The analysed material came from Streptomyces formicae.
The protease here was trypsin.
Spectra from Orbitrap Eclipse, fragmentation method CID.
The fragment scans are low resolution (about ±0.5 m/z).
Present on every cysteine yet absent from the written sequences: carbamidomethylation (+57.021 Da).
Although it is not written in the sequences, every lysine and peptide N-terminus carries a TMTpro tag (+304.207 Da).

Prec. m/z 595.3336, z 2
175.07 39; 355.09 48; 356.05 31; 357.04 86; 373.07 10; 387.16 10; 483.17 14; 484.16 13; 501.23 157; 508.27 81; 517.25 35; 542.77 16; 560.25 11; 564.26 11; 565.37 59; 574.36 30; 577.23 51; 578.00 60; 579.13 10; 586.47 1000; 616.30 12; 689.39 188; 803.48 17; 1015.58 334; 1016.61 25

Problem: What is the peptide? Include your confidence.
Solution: LRDNPDR
Certainty: 0.99

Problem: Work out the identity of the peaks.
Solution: 175.07 y1 | 387.16 y3 | 501.23 y4 | 574.36 b2 | 689.39 b3 | 803.48 b4 | 1015.58 b6 | 508.27 b6^2 | 483.17 y4-H2O | 586.47 p-H2O^2 | 1016.61 b6 13C